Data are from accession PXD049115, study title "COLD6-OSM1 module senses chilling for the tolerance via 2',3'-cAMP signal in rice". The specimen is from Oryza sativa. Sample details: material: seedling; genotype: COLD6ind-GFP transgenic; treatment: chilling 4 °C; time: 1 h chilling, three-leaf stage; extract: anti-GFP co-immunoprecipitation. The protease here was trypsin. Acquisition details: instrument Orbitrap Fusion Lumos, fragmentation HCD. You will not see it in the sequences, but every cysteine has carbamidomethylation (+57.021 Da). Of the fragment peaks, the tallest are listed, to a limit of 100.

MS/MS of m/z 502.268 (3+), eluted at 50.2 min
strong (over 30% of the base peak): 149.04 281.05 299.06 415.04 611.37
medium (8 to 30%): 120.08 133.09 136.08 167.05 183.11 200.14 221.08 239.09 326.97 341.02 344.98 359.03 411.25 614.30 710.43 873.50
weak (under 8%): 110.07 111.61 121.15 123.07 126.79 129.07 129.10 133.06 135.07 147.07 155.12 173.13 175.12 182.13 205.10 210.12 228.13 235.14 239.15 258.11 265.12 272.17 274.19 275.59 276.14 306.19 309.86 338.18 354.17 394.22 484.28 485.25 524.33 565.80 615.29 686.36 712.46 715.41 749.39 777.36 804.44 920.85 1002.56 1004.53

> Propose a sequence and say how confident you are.
QVFGAEYVSLHVR - 99%

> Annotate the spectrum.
[(110.07, "imm. H"), (120.08, "imm. F"), (136.08, "imm. Y"), (175.12, "y1"), (200.14, "a2"), (210.12, "b2-H2O"), (228.13, "b2"), (258.11, "GAE internal"), (274.19, "y2"), (276.14, "FGA internal"), (306.19, "y5²⁺"), (338.18, "SLH internal"), (394.22, "y3-NH3"), (411.25, "y3"), (485.25, "b5-H2O"), (524.33, "y4"), (565.80, "y10²⁺"), (611.37, "y5"), (614.30, "b6-H2O"), (710.43, "y6"), (777.36, "b7-H2O"), (873.50, "y7")]

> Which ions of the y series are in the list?
y1, y2, y3, y4, y5, y6, y7 and y10.

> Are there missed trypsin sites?
Zero.

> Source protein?
N-acetyltransferase domain-containing protein (OsJ_16314, A3AXS9), residues 101 to 113; it is shared, with other genes numbering 1.

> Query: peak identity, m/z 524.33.
The identity of the m/z 524.33 peak is y4: the last 4 residues (LHVR), charge 1+.